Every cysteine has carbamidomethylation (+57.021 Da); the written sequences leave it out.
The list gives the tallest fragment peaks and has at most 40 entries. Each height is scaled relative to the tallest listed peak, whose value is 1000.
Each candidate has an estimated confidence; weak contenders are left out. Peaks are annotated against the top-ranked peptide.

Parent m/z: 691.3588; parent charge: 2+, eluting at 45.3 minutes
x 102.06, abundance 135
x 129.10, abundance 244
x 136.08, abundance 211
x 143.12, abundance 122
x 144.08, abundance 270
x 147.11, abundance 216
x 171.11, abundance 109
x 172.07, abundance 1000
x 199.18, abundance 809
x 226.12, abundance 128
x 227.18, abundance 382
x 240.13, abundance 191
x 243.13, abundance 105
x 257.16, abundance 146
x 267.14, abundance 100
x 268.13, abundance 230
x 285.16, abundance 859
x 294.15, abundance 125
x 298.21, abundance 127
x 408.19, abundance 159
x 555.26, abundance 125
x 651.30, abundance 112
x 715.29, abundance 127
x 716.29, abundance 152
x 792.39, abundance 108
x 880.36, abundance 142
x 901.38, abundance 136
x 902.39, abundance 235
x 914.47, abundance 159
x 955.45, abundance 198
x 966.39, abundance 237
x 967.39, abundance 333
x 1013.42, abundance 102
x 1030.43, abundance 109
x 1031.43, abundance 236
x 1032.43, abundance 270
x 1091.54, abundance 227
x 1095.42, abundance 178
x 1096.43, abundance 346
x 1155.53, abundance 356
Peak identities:
* 147.11 = y1
* 792.39 = y6
* 955.45 = y7
* 1155.53 = y9
* 227.18 = b2
* 298.21 = b3
* 129.10 = y1-H2O
* 257.16 = y2-H2O
* 1091.54 = y9-CH4SO
* 199.18 = a2
* 102.06 = imm(E)
* 136.08 = imm(Y)
Proposed peptide: IIAEYEQM(ox)LQK (0.99)
Modified residues: oxidation on M8 | Elemental formula: C61H100N14O20S | Monoisotopic mass: 1380.6959 Da | Backbone bonds with an ion: 5 of 10 | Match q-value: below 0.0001 | Protein: GMP synthase (glutamine-hydrolyzing) (A0A7M7QSJ6) | Residues: 505-515 | Taxon: Nasonia vitripennis
Apparently also in the isolation window: NGLESYCFNM(ox)K, charge 2, m/z 689.79; its peaks: b2 172.07, b3 285.16, y2 294.15, y3 408.19, y4 555.26, y5 715.29

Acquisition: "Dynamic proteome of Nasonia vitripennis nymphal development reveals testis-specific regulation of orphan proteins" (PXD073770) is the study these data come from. The sample is from Nasonia vitripennis. The proteins underwent trypsin digestion. The instrument in this experiment was Q Exactive HF.